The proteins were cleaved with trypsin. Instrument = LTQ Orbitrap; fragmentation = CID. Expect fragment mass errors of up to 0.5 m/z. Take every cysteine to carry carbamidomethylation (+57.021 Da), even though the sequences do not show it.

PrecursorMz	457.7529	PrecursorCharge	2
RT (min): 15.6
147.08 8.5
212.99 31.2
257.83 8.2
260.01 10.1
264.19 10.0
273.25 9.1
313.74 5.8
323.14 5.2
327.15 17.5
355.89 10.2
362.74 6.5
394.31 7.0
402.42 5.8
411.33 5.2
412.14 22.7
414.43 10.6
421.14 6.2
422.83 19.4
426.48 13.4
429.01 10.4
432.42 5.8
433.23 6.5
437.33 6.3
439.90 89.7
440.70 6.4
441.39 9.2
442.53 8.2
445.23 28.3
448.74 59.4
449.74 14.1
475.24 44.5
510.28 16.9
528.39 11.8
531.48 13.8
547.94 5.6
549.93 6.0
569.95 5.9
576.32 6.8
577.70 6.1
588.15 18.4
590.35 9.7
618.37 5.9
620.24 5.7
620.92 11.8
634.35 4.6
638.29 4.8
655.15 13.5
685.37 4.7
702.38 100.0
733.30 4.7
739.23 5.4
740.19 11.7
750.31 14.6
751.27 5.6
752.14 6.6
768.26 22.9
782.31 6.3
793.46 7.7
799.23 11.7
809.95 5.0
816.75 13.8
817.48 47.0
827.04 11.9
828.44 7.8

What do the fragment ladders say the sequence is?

A precursor at m/z 457.7529 with charge 2+ means a neutral mass of 913.491 Da.

From a start of water plus a proton (19.018), the y ions read from the C-terminal end:
y1 147.08: +128.06 = K/Q
y2 260.01: +112.93 = L/I
y4 475.24: +215.23 = possibly K/Q + S, or N + T (order not shown)
y5 588.15: +112.91 = L/I
y6 702.38: +114.23 = N
y7 817.48: +115.10 = D
End of the y ladder to MH+: 97.02 = P

b fragments, read from the N-terminus, starting with one proton (1.007):
b2 212.99: +211.98 = possibly D + P, or L/I + V (order not shown)
b3 327.15: +114.16 = N
b4 439.90: +112.75 = L/I
b6 655.15: +215.25 = possibly K/Q + S, or N + T (order not shown)
b7 768.26: +113.11 = L/I
From the final b ion to the whole peptide (MH+ minus water): 128.23 = K/Q

Partial sequence: PDNL[gap 215.25]L(K/Q). Leu and Ile weigh the same, so both are written L.

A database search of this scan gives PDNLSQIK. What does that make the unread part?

215.25: SQ, 215.091 by calculation
Calculated mass 913.487 Da; observed 913.491 Da.

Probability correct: 99%
Identified fragments:
y1 147.08
b2 212.99
y2 260.01
b3 327.15
b4 439.90
precursor-H2O 2+ 448.74
y4 475.24
y5 588.15
b6-NH3 638.29
b6 655.15
y6-NH3 685.37
y6 702.38
b7-H2O 750.31
b7 768.26
y7 817.48